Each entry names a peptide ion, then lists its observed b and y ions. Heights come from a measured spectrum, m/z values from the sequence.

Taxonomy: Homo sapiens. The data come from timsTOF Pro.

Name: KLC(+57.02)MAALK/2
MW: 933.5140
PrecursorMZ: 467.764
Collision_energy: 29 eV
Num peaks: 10
331.234 35 y3
402.217 55 b3
402.271 76 y4
533.257 97 b4
533.312 71 y5
604.295 60 b5
675.332 76 b6
693.342 41 y6
788.416 18 b7
806.426 100 y7

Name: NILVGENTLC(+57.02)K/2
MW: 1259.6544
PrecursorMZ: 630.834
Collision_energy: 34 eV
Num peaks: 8
228.134 59 b2
341.218 50 b3
521.275 66 y4
635.318 41 y5
764.361 87 y6
821.382 100 y7
920.451 84 y8
1033.535 7 y9

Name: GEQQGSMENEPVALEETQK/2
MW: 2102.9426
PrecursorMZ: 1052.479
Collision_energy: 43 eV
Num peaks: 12
376.219 100 y3
443.188 57 b4
587.242 65 b6
634.304 70 y5
747.388 58 y6
818.425 79 y7
847.325 67 b8
1014.547 48 y9
1090.411 68 b10
1143.589 47 y10
1257.632 44 y11
1386.675 21 y12

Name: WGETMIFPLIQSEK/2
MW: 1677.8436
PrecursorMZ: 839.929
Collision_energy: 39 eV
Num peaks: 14
363.187 32 y3
373.151 88 b3
474.198 53 b4
491.246 56 y4
604.330 47 y5
605.239 55 b5
717.414 30 y6
718.323 100 b6
814.467 52 y7
865.391 28 b7
961.535 45 y8
1074.619 25 y9
1205.660 25 y10
1306.708 48 y11

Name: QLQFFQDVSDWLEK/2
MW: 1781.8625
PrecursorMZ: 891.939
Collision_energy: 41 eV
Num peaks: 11
242.150 33 b2
370.208 100 b3
575.319 51 y4
664.345 23 b5
690.346 25 y5
777.378 17 y6
876.446 46 y7
991.473 56 y8
1119.532 47 y9
1208.558 31 b10
1266.600 30 y10

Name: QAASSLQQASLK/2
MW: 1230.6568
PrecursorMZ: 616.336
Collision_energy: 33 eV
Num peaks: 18
200.103 19 b2
260.197 23 y2
271.140 16 b3
347.229 30 y3
358.172 35 b4
418.266 35 y4
445.204 19 b5
546.325 59 y5
558.288 15 b6
674.383 98 y6
686.347 23 b7
787.467 66 y7
874.499 32 y8
885.442 12 b9
961.531 72 y9
1032.568 100 y10
1085.559 13 b11
1103.605 9 y11

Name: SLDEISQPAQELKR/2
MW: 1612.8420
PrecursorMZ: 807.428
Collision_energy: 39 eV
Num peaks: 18
303.214 10 y2
316.150 26 b3
416.298 13 y3
445.193 9 b4
545.341 13 y4
558.277 24 b5
645.309 21 b6
673.399 12 y5
744.436 9 y6
773.368 8 b7
841.489 100 y7
969.548 21 y8
1056.580 17 y9
1169.664 11 y10
1298.706 6 y11
1311.643 3 b12
1413.733 17 y12
1526.817 8 y13

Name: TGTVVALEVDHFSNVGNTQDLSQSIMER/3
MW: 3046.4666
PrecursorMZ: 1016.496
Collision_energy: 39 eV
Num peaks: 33
260.124 65 b3
359.193 43 b4
435.202 38 y3
529.298 92 b6
635.318 54 y5
635.327 54 b12 2+
642.382 38 b7
654.317 76 y11 2+
711.338 11 y12 2+
739.849 86 y13 2+
763.377 57 y6
771.425 35 b8
785.399 41 b15 2+
789.383 100 y14 2+
850.409 62 y7
870.493 40 b9
870.931 63 b17 2+
921.455 56 b18 2+
963.455 47 y17 2+
963.493 24 y8
985.484 61 b19 2+
1042.998 60 b20 2+
1078.520 20 y9
1099.540 35 b21 2+
1139.032 42 y20 2+
1203.553 50 y21 2+
1206.578 53 y10
1260.095 42 y22 2+
1269.647 36 b12
1345.148 47 y24 2+
1394.682 37 y25 2+
1421.669 7 y12
1569.791 25 b15

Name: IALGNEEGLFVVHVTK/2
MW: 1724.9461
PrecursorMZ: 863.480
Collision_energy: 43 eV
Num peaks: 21
248.160 65 y2
298.213 90 b3
347.229 62 y3
355.234 37 b4
469.277 60 b5
484.288 39 y4
583.356 100 y5
598.320 63 b6
682.425 65 y6
727.362 60 b7
784.384 58 b8
829.493 98 y7
897.468 29 b9
942.577 44 y8
999.599 53 y9
1044.536 48 b10
1128.641 33 y10
1143.604 12 b11
1242.673 40 b12
1257.684 45 y11
1428.748 39 y13

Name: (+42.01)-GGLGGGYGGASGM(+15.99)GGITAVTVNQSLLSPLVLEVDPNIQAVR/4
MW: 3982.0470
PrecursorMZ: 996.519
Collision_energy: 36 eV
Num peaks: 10
399.235 71 y7 2+
473.283 49 y4
700.410 20 y6
797.463 100 y7
825.465 51 y15 2+
912.490 32 y8
1011.558 31 y9
1140.601 54 y10
1152.650 26 y21 2+
1562.890 31 y14

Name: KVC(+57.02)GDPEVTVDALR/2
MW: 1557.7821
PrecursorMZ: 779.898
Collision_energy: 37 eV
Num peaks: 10
445.223 100 b4
560.250 66 b5
674.383 81 y6
773.452 47 y7
885.413 59 b8
902.494 63 y8
999.547 53 y9
1171.595 63 y11
1200.557 36 b11
1331.626 78 y12

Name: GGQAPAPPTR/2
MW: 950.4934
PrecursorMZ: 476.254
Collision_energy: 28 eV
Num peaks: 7
243.109 34 b3
314.146 29 b4
373.219 17 y3
470.272 32 y4
541.309 20 y5
638.362 100 y6
709.399 17 y7